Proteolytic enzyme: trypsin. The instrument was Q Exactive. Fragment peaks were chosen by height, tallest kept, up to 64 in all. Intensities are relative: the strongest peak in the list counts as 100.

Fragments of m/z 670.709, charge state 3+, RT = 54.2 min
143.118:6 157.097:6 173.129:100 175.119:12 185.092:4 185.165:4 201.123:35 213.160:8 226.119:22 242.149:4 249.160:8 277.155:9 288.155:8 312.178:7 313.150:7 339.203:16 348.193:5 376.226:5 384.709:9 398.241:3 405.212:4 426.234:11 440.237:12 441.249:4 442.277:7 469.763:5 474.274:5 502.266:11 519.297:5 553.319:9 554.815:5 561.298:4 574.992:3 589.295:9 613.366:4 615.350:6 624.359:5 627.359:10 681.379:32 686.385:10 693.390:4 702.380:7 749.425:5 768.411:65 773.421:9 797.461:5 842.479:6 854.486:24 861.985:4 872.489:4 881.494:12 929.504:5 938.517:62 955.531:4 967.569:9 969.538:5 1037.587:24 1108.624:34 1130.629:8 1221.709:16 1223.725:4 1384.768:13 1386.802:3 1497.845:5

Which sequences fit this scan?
{"TVSPQLYIAVGISGAIQHR": "very high, 99%"}

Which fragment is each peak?
int VG (157.097), a_2 (173.129), y_1 (175.119), int SP (185.092), b_2 (201.123), int PQ (226.119), int QL (242.149), int LY-CO (249.160), int LY (277.155), b_3 (288.155), y_2 (312.178), int SPQ (313.150), int PQL (339.203), int YIA (348.193), y_7^2 (384.709), int QLY (405.212), int SPQL (426.234), y_3 (440.237), y_8^2 (441.249), y_9^2 (469.763), int PQLY (502.266), y_10^2 (519.297), y_4 (553.319), y_11^2 (554.815), y_16^3 (574.992), int PQLYI (615.350), y_5 (624.359), y_6 (681.379), int PQLYIA (686.385), y_14^2 (749.425), y_7 (768.411), y_16^2 (861.985), y_8 (881.494), y_9 (938.517), b_9-H2O (955.531), y_10 (1037.587), y_11 (1108.624), y_12 (1221.709), y_13 (1384.768), y_14 (1497.845)